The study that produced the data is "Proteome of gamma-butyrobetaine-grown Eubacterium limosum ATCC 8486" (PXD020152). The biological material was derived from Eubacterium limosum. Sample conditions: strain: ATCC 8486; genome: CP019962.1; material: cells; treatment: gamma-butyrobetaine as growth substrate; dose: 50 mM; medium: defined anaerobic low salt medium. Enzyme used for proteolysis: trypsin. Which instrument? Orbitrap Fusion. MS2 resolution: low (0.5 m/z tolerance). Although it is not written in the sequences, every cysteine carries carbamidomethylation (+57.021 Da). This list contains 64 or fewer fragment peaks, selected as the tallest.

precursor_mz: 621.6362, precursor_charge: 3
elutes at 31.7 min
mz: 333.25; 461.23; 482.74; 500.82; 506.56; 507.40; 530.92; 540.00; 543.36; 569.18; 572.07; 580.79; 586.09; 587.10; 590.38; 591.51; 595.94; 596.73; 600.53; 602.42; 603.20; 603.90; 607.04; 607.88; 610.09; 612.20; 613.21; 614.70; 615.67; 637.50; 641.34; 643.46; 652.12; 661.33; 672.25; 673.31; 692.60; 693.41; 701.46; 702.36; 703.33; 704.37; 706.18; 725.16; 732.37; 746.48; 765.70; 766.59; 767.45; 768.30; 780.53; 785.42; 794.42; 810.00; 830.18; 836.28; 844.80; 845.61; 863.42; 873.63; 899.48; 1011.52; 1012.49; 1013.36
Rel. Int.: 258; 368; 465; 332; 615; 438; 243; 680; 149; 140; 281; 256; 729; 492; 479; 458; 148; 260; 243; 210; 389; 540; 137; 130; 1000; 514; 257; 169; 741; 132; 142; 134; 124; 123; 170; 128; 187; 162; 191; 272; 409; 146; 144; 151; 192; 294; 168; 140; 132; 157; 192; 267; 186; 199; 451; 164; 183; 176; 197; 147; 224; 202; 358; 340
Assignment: VSVEQEINTCLEQGTR
How sure: very high, 99%
Monoisotopic mass: 1861.8840 Da
Error: +1.5 ppm
Bonds covered: 11 of 15
Precursor neutral mass: 1861.887 Da
Order taken from the database: V1-E4, T15-R16
Ions assigned: y3 at 333.25; y4 at 461.23; y8^2 at 482.74; b9^2 at 500.82; y9^2 at 540.00; b5 at 543.36; b10^2 at 580.79; y5 at 590.38; p-18^3 at 615.67; b11^2 at 637.50; b6 at 672.25; y6 at 703.33; y6 M+1 at 704.37; y12^2 at 725.16; b7 at 785.42; b14^2 at 794.42; y7 at 863.42; b8 at 899.48